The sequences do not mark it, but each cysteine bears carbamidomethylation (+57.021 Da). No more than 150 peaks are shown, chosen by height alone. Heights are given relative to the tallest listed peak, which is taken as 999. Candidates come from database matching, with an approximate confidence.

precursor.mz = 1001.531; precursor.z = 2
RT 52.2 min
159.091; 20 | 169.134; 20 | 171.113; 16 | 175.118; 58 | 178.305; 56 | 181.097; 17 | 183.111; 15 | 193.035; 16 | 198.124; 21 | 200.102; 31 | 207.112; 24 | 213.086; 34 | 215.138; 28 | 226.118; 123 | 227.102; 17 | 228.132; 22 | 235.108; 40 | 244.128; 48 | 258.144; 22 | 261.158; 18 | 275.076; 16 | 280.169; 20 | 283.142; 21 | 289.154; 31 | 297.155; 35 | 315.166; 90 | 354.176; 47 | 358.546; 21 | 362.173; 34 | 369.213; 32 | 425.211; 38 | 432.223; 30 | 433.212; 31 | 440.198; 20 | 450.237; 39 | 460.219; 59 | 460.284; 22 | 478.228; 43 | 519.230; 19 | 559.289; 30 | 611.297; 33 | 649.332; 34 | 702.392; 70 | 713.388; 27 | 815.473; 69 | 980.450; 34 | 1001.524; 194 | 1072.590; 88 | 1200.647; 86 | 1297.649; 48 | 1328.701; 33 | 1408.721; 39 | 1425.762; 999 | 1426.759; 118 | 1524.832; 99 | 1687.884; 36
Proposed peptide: GSVAYVPQQAWIQNATLR (99%)
Calculated monoisotopic mass: 2001.0432 Da
Matched intensity: 81%
Backbone bonds with an ion: 11 of 17
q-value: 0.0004
Precursor neutral mass: 2001.047 Da
Stretches of unproven order: G1-V3, A10-W11, Q13-N14, A15-L17
Assigned peaks: 175.118 y1, 460.284 y4, 702.392 y6, 815.473 y7, 1072.590 y9, 1200.647 y10, 1328.701 y11, 1425.762 y12, 713.388 y12^2+, 1524.832 y13, 1687.884 y14, 244.128 b3, 315.166 b4, 478.228 b5, 1408.721 y12-17, 226.118 b3-18, 297.155 b4-18, 460.219 b5-18, 559.289 b6-18, 450.237 a5, 1001.524 precursor^2+, 171.113 int VA, 200.102 int QA, 207.112 int AY-28, 215.138 int TL, 235.108 int AY, 258.144 int SVA, 354.176 int PQQ, 425.211 int PQQA, 611.297 int PQQAW, 159.091 Imm-W, 1426.759 y12 M+1

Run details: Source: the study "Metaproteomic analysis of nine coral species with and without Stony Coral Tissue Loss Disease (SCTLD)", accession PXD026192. Sample conditions: organism: Meandrina meandrites; material: coral nubbin (tissue with skeleton). Digested with trypsin. Spectra were acquired on Orbitrap Fusion Lumos.